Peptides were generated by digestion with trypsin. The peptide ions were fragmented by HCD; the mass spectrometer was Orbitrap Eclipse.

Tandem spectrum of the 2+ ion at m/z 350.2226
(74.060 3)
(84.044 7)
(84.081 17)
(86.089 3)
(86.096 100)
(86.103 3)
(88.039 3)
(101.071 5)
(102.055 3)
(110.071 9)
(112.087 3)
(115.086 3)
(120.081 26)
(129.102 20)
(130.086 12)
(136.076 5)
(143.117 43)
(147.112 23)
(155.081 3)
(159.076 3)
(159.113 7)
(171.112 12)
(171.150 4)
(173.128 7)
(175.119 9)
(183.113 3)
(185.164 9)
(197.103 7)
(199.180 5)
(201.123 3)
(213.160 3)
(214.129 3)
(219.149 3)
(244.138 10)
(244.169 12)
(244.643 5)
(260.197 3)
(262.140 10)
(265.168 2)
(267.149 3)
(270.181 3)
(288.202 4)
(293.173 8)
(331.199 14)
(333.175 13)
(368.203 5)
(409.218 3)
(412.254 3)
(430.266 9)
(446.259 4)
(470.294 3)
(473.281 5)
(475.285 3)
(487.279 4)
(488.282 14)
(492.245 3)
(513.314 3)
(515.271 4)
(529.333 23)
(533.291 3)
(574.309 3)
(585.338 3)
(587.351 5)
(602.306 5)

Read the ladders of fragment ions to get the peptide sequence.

The precursor's neutral mass is 698.431 Da, given m/z 350.2226 and charge 2+.

From a start of water plus a proton (19.018), the y ions read from the C-terminal end:
y1 147.112: +128.094 = K
y2 244.169: +97.057 = P
y3 331.199: +87.030 = S
y4 430.266: +99.067 = V
y5 529.333: +99.067 = V
From the last y ion up to MH+: 170.10 = a gap that fits A + V, or G + L/I (order open)

Series: b; read from: N-terminus; start: a proton (1.007):
b2 171.112: +170.105 = a gap that fits A + V, or G + L/I (order open)
b3 270.181: +99.069 = V

From these steps alone: [170.105]VVSPK.

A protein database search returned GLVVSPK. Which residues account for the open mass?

The gap of 170.105 is GL, calculated 170.106.
Peptide mass: 698.433 Da (calculated).

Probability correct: 95%
Peak identities:
84.081	immonium K-NH3
86.096	immonium L/I
129.102	y1-H2O
130.086	y1-NH3
143.117	a2
147.112	y1
171.112	b2
185.164	internal LV-CO
213.160	internal LV
244.169	y2
265.168	y5^2
270.181	b3
331.199	y3
412.254	y4-H2O
430.266	y4
529.333	y5
Likely co-fragmented peptide: VQMRSDLAK (3+), giving y4 446.259, b4 515.271, y5 533.291, b5 602.306